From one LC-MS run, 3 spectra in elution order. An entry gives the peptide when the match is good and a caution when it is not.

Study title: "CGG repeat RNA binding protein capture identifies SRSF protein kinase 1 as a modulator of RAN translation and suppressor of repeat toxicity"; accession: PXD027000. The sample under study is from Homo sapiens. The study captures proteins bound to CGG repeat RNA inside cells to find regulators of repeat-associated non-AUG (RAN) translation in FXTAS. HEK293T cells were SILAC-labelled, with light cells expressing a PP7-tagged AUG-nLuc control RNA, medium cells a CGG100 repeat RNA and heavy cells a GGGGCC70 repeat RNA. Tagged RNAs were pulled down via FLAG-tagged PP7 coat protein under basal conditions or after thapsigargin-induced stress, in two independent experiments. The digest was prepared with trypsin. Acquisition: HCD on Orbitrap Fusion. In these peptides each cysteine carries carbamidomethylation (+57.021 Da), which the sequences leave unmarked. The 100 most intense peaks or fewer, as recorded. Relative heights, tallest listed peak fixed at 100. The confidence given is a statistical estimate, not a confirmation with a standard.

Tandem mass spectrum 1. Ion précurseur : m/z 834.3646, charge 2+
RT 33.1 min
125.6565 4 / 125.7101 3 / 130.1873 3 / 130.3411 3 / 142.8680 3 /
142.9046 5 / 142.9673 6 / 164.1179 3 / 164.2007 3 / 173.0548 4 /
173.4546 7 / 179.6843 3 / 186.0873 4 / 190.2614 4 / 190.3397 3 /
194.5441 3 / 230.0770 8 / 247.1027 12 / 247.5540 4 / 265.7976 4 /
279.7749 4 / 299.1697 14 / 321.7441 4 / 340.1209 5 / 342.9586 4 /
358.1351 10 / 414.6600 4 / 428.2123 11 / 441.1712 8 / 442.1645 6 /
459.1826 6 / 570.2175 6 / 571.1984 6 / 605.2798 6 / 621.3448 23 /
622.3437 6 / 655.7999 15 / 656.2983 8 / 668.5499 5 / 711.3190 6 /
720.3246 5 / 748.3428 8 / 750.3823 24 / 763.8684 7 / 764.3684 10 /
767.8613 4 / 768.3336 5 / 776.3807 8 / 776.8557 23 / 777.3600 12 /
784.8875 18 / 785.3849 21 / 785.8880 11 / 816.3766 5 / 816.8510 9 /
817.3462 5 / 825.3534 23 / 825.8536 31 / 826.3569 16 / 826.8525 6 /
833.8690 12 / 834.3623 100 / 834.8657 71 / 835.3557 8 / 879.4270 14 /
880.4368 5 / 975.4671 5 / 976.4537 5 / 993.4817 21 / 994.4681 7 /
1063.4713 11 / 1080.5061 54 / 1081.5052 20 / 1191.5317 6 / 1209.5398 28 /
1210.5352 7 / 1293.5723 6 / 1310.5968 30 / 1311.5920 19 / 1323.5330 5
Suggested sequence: DGGQTESNEEGK(+8.01)ENR(+10.01)
Confidence: very high, 99%
Modified residues: a heavy SILAC label on K12 and a heavy SILAC label on R15
Intensity explained: 76%
Protein match: Ubiquitin-associated protein 2-like (UBAP2L, Q14157)
Fragment matches:
- y2+, 299.1697
- y3+, 428.2123
- y5+, 621.3448
- y6+, 750.3823
- y7+, 879.4270
- y8+, 993.4817
- y9+, 1080.5061
- y10+, 1209.5398
- y10++, 605.2798
- y11+, 1310.5968
- y11++, 655.7999
- y13++, 748.3428
- y14++, 776.8557
- b2+, 173.0548
- b3+, 230.0770
- b4+, 358.1351
- b5+, 459.1826
- y8-H2O+, 975.4671
- y8-NH3+, 976.4537
- y9-NH3+, 1063.4713
- y10-H2O+, 1191.5317
- y11-NH3+, 1293.5723
- y12-NH3++, 711.3190
- y14-H2O++, 767.8613
- y14-NH3++, 768.3336
- b4-H2O+, 340.1209
- b5-H2O+, 441.1712
- b5-NH3+, 442.1645
- b6-H2O+, 570.2175
- b6-NH3+, 571.1984
- precursor-H2O++, 825.3534
- precursor-NH3++, 825.8536
- precursor++, 834.3623
- GQ internal, 186.0873
- y5+ 13C, 622.3437
- y11++ 13C, 656.2983
- y14++ 13C, 777.3600
- precursor-NH3++ 13C, 826.3569
- precursor-NH3++ 13C2, 826.8525
- precursor++ 13C, 834.8657
- y7+ 13C, 880.4368
- y9+ 13C, 1081.5052
- y10+ 13C, 1210.5352
- y11+ 13C, 1311.5920

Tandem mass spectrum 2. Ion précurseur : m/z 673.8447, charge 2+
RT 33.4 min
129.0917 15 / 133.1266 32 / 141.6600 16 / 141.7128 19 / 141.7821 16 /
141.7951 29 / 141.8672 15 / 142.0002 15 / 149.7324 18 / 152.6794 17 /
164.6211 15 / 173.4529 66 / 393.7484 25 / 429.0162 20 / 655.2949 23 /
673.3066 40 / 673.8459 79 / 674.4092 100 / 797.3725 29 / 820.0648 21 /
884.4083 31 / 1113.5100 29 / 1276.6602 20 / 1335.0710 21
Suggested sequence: K(+4.03)TTQSGQMSGEGK(+4.03)
Confidence: high, 90%
Modified residues: a SILAC label on K1 and a SILAC label on K13
Intensity explained: 28%
Protein match: Cleavage and polyadenylation specificity factor subunit 6 (CPSF6, Q16630)
Fragment matches:
- y8+, 797.3725
- y9+, 884.4083
- y11+, 1113.5100
- y1-H2O+, 133.1266
- precursor++, 673.8459

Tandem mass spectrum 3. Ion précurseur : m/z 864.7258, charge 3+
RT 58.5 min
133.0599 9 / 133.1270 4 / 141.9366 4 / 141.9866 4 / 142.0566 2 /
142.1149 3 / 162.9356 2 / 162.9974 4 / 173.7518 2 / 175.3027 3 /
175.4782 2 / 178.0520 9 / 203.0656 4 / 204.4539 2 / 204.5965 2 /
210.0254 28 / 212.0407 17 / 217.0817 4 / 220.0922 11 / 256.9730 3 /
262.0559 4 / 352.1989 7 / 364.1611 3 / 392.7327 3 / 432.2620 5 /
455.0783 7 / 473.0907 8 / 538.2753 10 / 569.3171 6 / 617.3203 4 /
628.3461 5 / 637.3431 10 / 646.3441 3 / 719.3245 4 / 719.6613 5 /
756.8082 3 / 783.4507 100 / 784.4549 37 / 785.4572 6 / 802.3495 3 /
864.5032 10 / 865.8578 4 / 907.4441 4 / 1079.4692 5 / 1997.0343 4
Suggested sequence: ESDTK(+4.03)NEVNGTSEDIK(+4.03)SEGDTQSN
Confidence: low, 60%
Fragment matches:
- y1+, 133.0599
- y2+, 220.0922
- b2+, 217.0817
- b8+, 907.4441
- y2-NH3+, 203.0656